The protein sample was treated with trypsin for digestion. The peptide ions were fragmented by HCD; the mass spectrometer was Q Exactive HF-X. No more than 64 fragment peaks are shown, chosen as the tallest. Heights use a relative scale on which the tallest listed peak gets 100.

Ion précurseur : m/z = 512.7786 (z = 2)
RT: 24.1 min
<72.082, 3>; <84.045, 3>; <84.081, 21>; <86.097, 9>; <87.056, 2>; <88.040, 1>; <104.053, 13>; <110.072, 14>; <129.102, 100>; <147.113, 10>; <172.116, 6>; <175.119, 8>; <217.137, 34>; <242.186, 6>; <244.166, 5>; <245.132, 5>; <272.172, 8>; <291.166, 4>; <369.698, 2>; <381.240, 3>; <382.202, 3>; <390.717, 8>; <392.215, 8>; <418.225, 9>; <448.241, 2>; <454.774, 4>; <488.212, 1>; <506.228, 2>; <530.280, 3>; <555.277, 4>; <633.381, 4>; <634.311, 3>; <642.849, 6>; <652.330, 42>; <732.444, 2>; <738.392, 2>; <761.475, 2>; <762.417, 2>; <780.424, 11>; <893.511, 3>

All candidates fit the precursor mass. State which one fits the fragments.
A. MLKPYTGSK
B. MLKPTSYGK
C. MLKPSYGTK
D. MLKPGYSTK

Option A. For the b and y ions, the match counts are 9 for A, 7 for B, 7 for C and 7 for D.

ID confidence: 99%
Peak assignments:
y_1 +K 147.113
y_3 +GS 291.166
y_4 +T 392.215
y_5 +Y 555.277
y_6 +P 652.330
y_7 +K 780.424
y_7++ 390.717
y_8 +L 893.511
b_2 +ML 245.132
y_1-H2O 129.102
y_7-H2O 762.417
y_7-NH3++ 382.202
a_2 217.137
internal LK 242.186
internal PYTGS 506.228
Imm-K-NH3 84.081
Imm-L/I 86.097
Imm-M 104.053